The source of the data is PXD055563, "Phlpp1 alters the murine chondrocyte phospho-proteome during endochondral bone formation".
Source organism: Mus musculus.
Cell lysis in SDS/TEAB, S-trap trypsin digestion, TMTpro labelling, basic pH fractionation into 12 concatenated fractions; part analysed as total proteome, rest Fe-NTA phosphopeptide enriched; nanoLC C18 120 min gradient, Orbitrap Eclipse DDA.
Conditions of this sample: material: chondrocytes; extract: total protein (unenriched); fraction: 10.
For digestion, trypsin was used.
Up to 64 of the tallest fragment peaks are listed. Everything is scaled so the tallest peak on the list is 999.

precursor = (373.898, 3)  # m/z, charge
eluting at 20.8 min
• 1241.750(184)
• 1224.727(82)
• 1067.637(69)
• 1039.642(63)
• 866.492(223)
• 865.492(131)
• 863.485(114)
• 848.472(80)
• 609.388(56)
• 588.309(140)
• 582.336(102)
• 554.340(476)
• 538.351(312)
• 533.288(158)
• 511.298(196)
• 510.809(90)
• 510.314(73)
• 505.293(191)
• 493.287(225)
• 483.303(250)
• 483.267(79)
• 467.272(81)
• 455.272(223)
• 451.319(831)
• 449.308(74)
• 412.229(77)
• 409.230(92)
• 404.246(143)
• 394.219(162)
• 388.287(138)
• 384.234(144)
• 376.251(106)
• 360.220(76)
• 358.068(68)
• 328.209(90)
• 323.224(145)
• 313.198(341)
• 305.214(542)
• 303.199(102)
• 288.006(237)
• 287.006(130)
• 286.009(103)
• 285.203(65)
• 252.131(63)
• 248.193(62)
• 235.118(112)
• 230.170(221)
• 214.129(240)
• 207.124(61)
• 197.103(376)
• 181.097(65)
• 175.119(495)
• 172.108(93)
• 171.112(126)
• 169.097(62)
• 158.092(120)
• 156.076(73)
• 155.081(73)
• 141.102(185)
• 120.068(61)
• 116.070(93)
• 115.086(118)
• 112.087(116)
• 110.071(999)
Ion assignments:
- y1 +K[+304.2071], 451.32
- y2 +S, 538.35
- y3 +A, 609.39
- y5 2+ +PT, 404.25
- y7 2+ +GR, 510.81
- b3 +VGR, 313.20
- b5 +PT, 511.30
- b6 +A, 582.34
- b5-H2O, 493.29
- a3, 285.20
- a5, 483.30
- a6, 554.34
- internal GRPT, 412.23
- immonium R-NH3, 112.09
- cleaved tag, 305.21
Interpretation: VGRPTASK[+304.2071]
Conf.: 99%
Formula: C42[13C]7H87N13[15N]2O14
Theoretical neutral mass: 1118.6732 Da
Bonds covered: 5 of 7
From protein: Nuclear ubiquitous casein and cyclin-dependent kinase substrate 1 (Nucks1, Q80XU3)
Location: 189-196
Organism: Mus musculus
Order not fixed by the main ion series: G2-R3, P4-T5